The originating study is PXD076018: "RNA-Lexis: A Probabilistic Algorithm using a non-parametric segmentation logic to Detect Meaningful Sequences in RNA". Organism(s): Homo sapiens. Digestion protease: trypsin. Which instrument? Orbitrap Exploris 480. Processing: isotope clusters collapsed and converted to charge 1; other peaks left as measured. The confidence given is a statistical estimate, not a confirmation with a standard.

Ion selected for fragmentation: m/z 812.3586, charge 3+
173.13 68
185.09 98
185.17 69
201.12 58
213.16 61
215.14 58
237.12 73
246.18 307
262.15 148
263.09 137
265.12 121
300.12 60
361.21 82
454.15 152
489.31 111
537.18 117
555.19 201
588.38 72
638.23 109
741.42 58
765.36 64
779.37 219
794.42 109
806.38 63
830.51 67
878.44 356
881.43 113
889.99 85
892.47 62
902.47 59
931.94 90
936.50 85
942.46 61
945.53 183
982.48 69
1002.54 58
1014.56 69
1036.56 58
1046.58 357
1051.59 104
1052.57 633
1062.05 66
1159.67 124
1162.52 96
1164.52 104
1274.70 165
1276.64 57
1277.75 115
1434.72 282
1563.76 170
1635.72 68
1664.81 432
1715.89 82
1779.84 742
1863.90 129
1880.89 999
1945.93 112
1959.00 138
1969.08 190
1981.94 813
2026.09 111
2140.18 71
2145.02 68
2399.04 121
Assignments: 246.18 y2 +VK | 361.21 y3 +D | 489.31 y4 +K | 588.38 y5 +V | 830.51 y7 +EI | 945.53 y8 +D | 1046.58 y9 +T | 1159.67 y10 +L | 1274.70 y11 +D | 1434.72 y12 +C[Carbamidomethyl] | 1563.76 y13 +E | 1664.81 y14 +T | 1779.84 y15 +D | 1880.89 y16 +T | 1981.94 y17 +T | 2145.02 y18 +Y | 454.15 b3 +C[Pyro-carbamidomethyl]FY | 555.19 b4 +T | 881.43 y15-H2O++ | 931.94 y16-H2O++ | 537.18 b4-H2O | 638.23 b5-H2O | 263.09 a2 | 185.17 IV-CO internal | 213.16 IV internal | 215.14 LT internal | 237.12 YT-CO internal | 265.12 YT internal
Peptide call: C[Pyro-carbamidomethyl]FYTTDTEC[Carbamidomethyl]DLTDEIVKDVK (leaning, 70%)
Observed mass: 2434.054 Da